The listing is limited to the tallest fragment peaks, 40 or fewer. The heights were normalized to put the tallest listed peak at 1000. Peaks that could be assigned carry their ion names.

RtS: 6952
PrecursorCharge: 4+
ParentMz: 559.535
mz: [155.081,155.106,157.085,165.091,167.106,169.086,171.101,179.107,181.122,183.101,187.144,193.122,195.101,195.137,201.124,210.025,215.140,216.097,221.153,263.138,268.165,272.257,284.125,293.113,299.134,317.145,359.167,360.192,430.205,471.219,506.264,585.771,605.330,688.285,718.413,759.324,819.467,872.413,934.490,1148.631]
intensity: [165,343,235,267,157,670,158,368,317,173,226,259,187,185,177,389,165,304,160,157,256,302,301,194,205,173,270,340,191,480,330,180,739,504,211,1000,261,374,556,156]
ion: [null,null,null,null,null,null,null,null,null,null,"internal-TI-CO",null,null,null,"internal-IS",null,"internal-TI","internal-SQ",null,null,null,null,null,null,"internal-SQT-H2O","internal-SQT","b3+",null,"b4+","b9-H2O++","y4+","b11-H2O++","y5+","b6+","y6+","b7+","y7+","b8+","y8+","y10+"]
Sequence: SRDAEEAISQTIDTIVDMIK
Assignment confidence: almost certain, 99%
PTMs: none; Molecular formula: C93H159N25O36S; Calculated mass: 2234.1100 Da; Intensity explained: 54%; Protein's organism: Homo sapiens

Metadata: Sample species: Homo sapiens. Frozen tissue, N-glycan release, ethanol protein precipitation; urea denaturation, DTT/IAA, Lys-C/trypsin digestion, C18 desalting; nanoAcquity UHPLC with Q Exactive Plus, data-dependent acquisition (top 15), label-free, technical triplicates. Conditions of this sample: material: lung tissue; clinical group: adjacent non-malignant lung tissue; method: nanoLC-MS/MS, Q Exactive Plus, data-dependent, label-free. Fragmentation technique: HCD.